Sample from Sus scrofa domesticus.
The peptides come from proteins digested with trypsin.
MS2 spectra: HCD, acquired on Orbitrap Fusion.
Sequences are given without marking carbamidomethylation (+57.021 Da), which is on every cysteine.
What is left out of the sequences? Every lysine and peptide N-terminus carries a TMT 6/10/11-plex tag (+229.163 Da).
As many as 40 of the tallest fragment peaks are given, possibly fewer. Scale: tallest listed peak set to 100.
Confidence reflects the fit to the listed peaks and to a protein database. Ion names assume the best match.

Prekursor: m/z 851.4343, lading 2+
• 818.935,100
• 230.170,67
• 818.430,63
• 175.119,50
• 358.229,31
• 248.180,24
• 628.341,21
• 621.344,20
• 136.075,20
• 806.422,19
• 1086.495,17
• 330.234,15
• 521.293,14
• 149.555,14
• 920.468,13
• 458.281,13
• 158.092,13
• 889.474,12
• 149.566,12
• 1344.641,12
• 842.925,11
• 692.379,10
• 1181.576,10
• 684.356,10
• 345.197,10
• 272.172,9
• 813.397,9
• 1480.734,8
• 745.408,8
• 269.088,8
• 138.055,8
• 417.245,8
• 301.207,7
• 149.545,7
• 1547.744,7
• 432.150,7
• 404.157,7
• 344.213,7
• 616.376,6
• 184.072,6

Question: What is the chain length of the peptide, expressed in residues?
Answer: 13 residues in total.

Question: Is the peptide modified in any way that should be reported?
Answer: No, nothing to report.

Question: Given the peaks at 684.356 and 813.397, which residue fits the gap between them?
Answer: The gap equals 129.041 and corresponds to glutamate (E), which has a residue mass of 129.043.

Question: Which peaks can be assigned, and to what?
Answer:
| m/z | ion |
|---|---|
| 136.075 | Y immonium |
| 158.092 | y(1)-17 |
| 175.119 | y(1) |
| 230.170 | tag ion |
| 330.234 | a(1) |
| 358.229 | b(1) |
| 521.293 | b(2) |
| 616.376 | y(6) |
| 684.356 | b(3) |
| 813.397 | b(4) |
| 842.925 | parent-17^2 |
| 889.474 | y(9) |
| 1086.495 | b(7) |
| 1181.576 | y(11) |
| 1344.641 | y(12) |

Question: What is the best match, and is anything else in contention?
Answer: QYYEGSEITVAGR
Confidence: 0.99

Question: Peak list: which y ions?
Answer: y1, y6, y9, y11 and y12.

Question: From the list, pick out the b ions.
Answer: b1, b2, b3, b4 and b7.

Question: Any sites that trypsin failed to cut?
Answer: The peptide contains none.